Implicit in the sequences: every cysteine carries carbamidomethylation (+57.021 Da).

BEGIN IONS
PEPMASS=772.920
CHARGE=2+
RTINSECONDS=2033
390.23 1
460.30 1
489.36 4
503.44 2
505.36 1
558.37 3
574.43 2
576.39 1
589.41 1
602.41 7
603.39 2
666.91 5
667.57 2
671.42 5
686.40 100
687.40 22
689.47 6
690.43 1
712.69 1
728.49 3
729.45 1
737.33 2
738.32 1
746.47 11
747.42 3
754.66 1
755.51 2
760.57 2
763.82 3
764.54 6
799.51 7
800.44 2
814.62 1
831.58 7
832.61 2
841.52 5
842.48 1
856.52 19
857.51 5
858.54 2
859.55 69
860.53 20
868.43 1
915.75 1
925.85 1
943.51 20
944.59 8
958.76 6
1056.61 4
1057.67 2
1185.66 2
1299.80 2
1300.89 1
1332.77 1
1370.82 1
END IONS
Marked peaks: 460.30 -> y4, 686.40 -> y6 +PE, 799.51 -> y7 +I, 856.52 -> y8 +G, 943.51 -> y9 +S, 1056.61 -> y10 +I, 666.91 -> y12 2+ +FE, 489.36 -> b4, 602.41 -> b5 +I, 689.47 -> b6 +S, 746.47 -> b7 +G, 859.55 -> b8 +I, 1370.82 -> b13, 671.42 -> b6-H2O, 728.49 -> b7-H2O, 841.52 -> b8-H2O, 574.43 -> a5, 831.58 -> a8, 603.39 -> b5 13C, 687.40 -> y6 13C, 690.43 -> b6 13C, 729.45 -> b7-H2O 13C, 747.42 -> b7 13C, 800.44 -> y7 13C, 842.48 -> b8-H2O 13C, 857.51 -> y8 13C, 860.53 -> b8 13C, 944.59 -> y9 13C
Leading candidate: VLFEISGIPEDVAR
Confidence: 0.99
Not ruled out: none in contention
Monoisotopic mass: 1543.8246 Da | Source protein: Large ribosomal subunit protein uL16 (rplP, A0A0U3E602) | Protein's organism: Eubacterium limosum | Residues the ladder does not order: V1-L2, F3-E4, P9-E10, D11-A13

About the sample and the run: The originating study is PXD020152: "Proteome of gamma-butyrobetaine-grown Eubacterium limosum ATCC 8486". Species of origin: Eubacterium limosum. Experimental condition: strain: ATCC 8486; genome: CP019962.1; material: cells; treatment: gamma-butyrobetaine as growth substrate; dose: 50 mM; medium: defined anaerobic low salt medium. Protease used: trypsin. The instrument used was Orbitrap Fusion. Low-resolution MS/MS; allow 0.5 m/z on fragment masses.